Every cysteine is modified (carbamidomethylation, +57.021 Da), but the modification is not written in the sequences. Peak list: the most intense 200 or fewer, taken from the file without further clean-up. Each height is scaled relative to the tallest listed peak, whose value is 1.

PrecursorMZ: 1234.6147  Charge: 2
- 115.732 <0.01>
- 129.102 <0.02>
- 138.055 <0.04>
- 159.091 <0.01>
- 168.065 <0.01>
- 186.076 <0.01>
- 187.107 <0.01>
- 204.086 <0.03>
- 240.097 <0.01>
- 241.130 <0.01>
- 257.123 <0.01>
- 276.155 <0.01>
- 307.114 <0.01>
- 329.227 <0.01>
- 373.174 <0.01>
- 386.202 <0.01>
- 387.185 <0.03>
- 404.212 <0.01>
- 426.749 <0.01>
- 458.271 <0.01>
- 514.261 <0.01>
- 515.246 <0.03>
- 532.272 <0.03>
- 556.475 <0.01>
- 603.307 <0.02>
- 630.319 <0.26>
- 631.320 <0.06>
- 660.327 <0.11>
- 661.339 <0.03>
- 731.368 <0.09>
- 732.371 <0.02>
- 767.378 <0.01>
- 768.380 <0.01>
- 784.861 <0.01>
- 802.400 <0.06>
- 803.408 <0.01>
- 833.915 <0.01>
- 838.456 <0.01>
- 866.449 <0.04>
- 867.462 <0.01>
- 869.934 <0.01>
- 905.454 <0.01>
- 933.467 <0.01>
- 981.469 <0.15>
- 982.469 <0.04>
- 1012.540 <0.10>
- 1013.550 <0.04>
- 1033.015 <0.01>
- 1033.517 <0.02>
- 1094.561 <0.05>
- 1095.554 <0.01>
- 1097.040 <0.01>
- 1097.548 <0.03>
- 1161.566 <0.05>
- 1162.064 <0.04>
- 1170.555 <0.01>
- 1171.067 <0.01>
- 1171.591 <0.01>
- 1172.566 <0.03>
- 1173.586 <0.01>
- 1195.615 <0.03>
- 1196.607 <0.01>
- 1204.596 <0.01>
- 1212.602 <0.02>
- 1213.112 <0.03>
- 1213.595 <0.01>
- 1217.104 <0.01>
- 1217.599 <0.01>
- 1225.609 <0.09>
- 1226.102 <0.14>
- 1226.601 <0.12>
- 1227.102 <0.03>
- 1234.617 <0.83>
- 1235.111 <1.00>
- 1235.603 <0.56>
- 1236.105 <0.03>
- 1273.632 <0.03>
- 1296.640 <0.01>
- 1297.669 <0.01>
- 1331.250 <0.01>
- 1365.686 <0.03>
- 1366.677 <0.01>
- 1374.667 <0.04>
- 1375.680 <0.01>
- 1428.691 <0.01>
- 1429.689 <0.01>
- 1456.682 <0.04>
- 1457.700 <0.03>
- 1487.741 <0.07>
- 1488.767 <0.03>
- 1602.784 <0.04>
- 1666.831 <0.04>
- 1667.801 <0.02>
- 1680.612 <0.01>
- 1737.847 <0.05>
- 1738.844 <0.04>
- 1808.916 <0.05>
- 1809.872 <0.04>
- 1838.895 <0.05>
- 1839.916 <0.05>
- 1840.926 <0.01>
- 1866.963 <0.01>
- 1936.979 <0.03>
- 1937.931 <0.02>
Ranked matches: {"TRVTGDHVDLTTCPLAAGAQQEK": "99%"}
Mods: only the fixed ones | From protein: Cystatin-M (CST6, Q15828) | Protein positions: 101-123 | Taxon: Homo sapiens | Neutral mass: 2467.215 Da
Identified fragments:
129.102	y1-H2O
241.130	b2-NH3
257.123	int QQ
276.155	y2
329.227	a3
373.174	int VTGD
386.202	y3-H2O
387.185	y3-NH3
404.212	y3
458.271	b4
514.261	y4-H2O
515.246	y4-NH3
532.272	y4
603.307	y5
630.319	b6
631.320	b6 iso1
660.327	y6
731.368	y7
732.371	y7 iso1
767.378	b7
768.380	b14-H2O²⁺
802.400	y8
803.408	y8 iso1
833.915	b15²⁺
838.456	a8
866.449	b8
933.467	b18²⁺
981.469	b9
982.469	b9 iso1
1012.540	y10
1013.550	y10 iso1
1033.015	b20²⁺
1033.517	b20²⁺ iso1
1094.561	b10
1097.040	b21²⁺
1097.548	b21²⁺ iso1
1161.566	b22²⁺
1162.064	b22²⁺ iso1
1172.566	y11
1195.615	b11
1225.609	precursor-H2O²⁺
1226.102	precursor-H2O²⁺ iso1
1226.601	precursor-H2O²⁺ iso2
1227.102	precursor-H2O²⁺ iso3
1234.617	precursor²⁺
1235.111	precursor²⁺ iso1
1235.603	precursor²⁺ iso2
1236.105	precursor²⁺ iso3
1273.632	y12
1296.640	b12
1374.667	y13
1375.680	y13 iso1
1428.691	a13
1429.689	a13 iso1
1456.682	b13
1487.741	y14
1602.784	y15
1666.831	b15
1737.847	b16
1738.844	b16 iso1
1808.916	b17
1838.895	y17
1936.979	b19

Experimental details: Species: Homo sapiens. The sample: material: urine; clinical group: healthy; extract: protein fraction (ultrafiltration retentate, digested); fraction: fraction 7-9; method: LC-MS/MS, Q Exactive. Fragmentation | HCD.